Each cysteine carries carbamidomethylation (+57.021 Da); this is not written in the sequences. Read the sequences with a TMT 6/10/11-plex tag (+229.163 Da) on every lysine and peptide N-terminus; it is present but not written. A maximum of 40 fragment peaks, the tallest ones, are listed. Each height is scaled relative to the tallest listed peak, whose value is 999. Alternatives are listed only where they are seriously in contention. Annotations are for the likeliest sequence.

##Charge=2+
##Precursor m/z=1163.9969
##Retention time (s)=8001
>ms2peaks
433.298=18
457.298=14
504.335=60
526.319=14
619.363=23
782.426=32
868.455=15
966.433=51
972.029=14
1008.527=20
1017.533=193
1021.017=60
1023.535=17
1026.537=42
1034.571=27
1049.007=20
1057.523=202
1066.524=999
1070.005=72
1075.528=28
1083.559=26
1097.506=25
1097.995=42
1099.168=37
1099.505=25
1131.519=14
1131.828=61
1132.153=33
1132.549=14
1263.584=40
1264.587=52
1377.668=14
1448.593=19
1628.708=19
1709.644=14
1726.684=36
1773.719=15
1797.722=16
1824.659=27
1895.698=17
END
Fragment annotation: y2 +GK 433.298, y3 +A 504.335, y4 +D 619.363, y5 +Y 782.426, y9 1263.584, b2 +NL 457.298, b3-H3PO4 526.319, b6-H3PO4 966.433, y9 M+1 1264.587
Matches:
  NLS(+79.97)CS(+79.97)LSNS(+79.97)IYDAGK [55%]
  NLS(+79.97)CS(+79.97)LS(+79.97)NSIYDAGK [35%]
The peaks do not settle the modification site.

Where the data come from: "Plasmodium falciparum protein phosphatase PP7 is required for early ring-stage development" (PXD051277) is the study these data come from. Material from Plasmodium falciparum 3D7 was analysed. Sample details: strain: 3D7 DiCre PP7-HA:loxP; material: schizonts (saponin-lysed parasite pellet); medium: RPMI 1640 with Albumax II in human erythrocytes; extract: SMOAC phosphopeptide enrichment, basic reversed-phase fractionation; tmt channels: vehicle (DMSO) vs rapamycin-induced PP7 disruption, 5 each; fraction: fraction 4. The protein sample was treated with trypsin for digestion. Mass spectrometer Orbitrap Eclipse, fragmentation CID.